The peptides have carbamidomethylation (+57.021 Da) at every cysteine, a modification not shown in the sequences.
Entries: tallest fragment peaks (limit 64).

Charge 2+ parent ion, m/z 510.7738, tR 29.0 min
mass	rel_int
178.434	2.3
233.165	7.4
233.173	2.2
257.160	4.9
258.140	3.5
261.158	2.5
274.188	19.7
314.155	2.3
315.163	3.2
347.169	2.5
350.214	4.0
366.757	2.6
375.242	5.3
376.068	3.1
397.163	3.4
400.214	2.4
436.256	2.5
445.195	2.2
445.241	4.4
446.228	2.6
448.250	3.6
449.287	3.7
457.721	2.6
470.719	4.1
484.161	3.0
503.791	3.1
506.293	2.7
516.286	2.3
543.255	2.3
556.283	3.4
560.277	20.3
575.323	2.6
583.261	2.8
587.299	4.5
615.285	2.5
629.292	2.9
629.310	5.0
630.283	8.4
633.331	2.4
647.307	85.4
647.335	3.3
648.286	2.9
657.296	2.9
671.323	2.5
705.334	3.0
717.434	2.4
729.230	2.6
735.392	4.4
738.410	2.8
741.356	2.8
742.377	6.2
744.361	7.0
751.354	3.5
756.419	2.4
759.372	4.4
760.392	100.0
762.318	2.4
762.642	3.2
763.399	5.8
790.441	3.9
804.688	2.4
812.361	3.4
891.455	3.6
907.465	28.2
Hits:
1. LFLSNGDVR [99%]
Mods: none
Matched intensity: 65%
Backbone bonds with an ion: 6 of 8
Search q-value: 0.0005
Protein match: TonB-dependent receptor (CCNA_02910, A0A0H3CBS1)
What each peak is:
a2	233.17
y2-NH3	257.16
b2	261.16
y2	274.19
int(LSN)	315.16
y4	446.23
y5-NH3	543.26
y5	560.28
b5	575.32
y6-H2O	629.29
y6-NH3	630.28
y6	647.31
y7-H2O	742.38
y7	760.39
y8	907.47

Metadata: Sample: Caulobacter vibrioides NA1000. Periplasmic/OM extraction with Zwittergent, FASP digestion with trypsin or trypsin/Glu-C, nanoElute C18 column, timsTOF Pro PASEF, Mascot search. Experimental condition: strain: NA1000; medium: PYE. The sample was digested using trypsin. The mass spectrometer was timsTOF Pro.